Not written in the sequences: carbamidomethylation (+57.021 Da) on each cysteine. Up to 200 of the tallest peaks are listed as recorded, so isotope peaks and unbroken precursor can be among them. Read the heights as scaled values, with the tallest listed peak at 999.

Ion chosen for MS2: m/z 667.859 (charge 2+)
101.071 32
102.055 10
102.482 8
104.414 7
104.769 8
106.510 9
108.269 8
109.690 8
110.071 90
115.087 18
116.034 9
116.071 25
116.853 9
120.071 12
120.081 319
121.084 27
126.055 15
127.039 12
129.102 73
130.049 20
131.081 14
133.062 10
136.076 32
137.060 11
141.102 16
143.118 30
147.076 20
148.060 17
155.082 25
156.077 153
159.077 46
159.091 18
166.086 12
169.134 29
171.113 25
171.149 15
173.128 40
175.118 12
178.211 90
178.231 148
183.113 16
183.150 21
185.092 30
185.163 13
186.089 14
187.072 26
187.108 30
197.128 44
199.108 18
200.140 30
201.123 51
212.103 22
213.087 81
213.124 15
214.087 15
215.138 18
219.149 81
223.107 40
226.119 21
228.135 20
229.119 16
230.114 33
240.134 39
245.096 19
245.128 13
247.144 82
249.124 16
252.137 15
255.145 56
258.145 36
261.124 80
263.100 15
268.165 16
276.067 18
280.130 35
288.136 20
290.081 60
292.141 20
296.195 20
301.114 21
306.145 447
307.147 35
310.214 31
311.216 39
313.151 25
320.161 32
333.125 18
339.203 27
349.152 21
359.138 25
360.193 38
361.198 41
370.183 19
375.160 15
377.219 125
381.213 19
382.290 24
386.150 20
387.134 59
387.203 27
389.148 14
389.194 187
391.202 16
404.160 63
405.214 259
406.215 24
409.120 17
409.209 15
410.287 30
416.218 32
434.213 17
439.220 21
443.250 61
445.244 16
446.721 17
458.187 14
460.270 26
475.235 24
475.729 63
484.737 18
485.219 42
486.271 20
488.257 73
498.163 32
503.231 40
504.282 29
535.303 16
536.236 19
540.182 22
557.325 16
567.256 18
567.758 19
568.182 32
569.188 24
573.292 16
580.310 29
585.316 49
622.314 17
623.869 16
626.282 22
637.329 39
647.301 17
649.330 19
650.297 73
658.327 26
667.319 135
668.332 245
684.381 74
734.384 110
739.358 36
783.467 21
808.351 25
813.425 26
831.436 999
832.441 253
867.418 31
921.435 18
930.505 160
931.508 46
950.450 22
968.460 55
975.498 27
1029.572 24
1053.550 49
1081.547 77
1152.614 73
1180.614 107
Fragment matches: y1 +E at 148.060, y4 +PVV at 443.250, y5 +H at 580.310, y6 +G at 637.329, y7 +P at 734.384, y8 +P at 831.436, y8^2+ at 416.218, y9 +V at 930.505, y10 +V at 1029.572, b2 +SA at 159.077, b3 +F at 306.145, b4 +V at 405.214, b5 +V at 504.282, y1-H2O at 130.049, y2-H2O at 229.119, y8-H2O at 813.425, b3-H2O at 288.136, b4-H2O at 387.203, b5-H2O at 486.271, a2 at 131.081, a4 at 377.219, internal-PG at 155.082, internal-VP-CO at 169.134, internal-VP at 197.128, internal-FV-CO at 219.149, internal-FV at 247.144, internal-PPG at 252.137, internal-PGH at 292.141, internal-VVP at 296.195, internal-PPGH at 389.194, internal-PPGHPV at 585.316, E immonium at 102.055, H immonium at 110.071, F immonium at 120.081, F immonium M+1 at 121.084, b3 M+1 at 307.147, b4 M+1 at 406.215, y8 M+1 at 832.441, y9 M+1 at 931.508
Likeliest peptide: SAFVVPPGHPVVE
How sure: confident
Modified residues: none; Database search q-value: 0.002; Protein match: Cupin type-1 domain-containing protein (LOC123446973, A0A8I6X8S0); Location: 517-529; Species: Hordeum vulgare; Observed mass: 1333.703 Da; Order not shown by the fragments: S1-A2, P10-V12

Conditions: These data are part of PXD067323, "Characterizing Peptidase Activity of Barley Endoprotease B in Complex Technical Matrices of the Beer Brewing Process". Organisms in this study: Hordeum vulgare subsp. vulgare and Komagataella phaffii. Barley, malt, wort and beer extracts buffer-exchanged (10 kDa), incubated with r-HvEPB or water (42 °C, 24 h), heat-inactivated; <10 kDa peptidome permeate collected, dried; LC-MS/MS on Orbitrap Fusion Lumos. Enzyme: none (no digestion step). The fragmentation method was HCD, and the measurements were made on Orbitrap Fusion Lumos.